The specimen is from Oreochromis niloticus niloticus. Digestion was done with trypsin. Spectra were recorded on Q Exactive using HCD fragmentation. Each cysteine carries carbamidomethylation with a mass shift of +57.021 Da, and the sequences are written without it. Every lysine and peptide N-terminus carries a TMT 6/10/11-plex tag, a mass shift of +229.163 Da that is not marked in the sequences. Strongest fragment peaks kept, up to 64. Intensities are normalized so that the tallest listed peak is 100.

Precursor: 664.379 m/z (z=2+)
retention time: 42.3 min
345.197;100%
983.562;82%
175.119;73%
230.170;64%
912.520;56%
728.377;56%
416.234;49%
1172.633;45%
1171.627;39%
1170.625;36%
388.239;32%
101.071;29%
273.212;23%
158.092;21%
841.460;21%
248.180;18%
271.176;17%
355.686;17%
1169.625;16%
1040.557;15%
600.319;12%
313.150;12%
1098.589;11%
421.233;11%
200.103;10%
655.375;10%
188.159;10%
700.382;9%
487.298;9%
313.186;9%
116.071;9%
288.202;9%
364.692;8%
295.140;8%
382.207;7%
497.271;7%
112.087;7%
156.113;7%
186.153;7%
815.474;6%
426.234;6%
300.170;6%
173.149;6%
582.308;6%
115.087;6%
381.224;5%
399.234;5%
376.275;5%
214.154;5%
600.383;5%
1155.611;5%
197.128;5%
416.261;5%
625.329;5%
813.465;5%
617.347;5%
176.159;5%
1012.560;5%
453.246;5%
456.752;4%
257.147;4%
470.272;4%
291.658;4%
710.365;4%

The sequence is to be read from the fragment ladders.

The precursor m/z of 664.379 at charge 2+ translates to a neutral mass of 1326.743 Da.

From a start of water plus a proton (19.018), the y ions read from the C-terminal end:
y1 175.119: +156.101 = R
y2 288.202: +113.083 = L/I
y3 416.261: +128.059 = Q
y4 487.298: +71.037 = A
y5 600.383: +113.085 = L/I
y7 815.474: +215.091 = a gap consistent with N + T, or Q + S
y8 912.520: +97.046 = P
y9 983.562: +71.042 = A
The gap from the last y ion to the whole peptide (MH+) is 344.19, which corresponds to D with the terminal +229.16

b ions read from the N-terminal end; the starting point is a proton (1.007):
b1 345.197: +344.190 = D with the terminal +229.16
b2 416.234: +71.037 = A
b4 600.319: +184.085 = a gap consistent with P + S
b5 728.377: +128.058 = Q
b6 841.460: +113.083 = L/I
b8 1040.557: +199.097 = a gap consistent with A + Q
(MH+ - H2O) less the final b ion: 269.18 = a gap consistent with L/I + R

Joining the ladders at b 600.319 and y 815.474: 87.03 = S

With a calculated mass of 1326.746 Da, DAPSQLAQIR is the matched peptide. Caveat: nothing in these steps tells L from I.

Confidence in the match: very strong
Fragment assignments: 175.119 y1; 288.202 y2; 416.261 y3; 487.298 y4; 600.383 y5; 815.474 y7; 912.520 y8; 983.562 y9; 345.197 b1; 416.234 b2; 600.319 b4; 728.377 b5; 841.460 b6; 1040.557 b8; 158.092 y1-NH3; 271.176 y2-NH3; 399.234 y3-NH3; 470.272 y4-NH3; 582.308 b4-H2O; 710.365 b5-H2O; 388.239 a2; 700.382 a5; 813.465 a6; 1012.560 a8; 655.375 precursor-H2O++; 200.103 AQ internal; 295.140 PSQ-H2O internal; 313.150 PSQ internal; 313.186 QLA internal; 426.234 PSQL internal; 497.271 PSQLA internal; 625.329 PSQLAQ internal; 101.071 imm(Q); 112.087 imm(R-NH3); 230.170 cleaved tag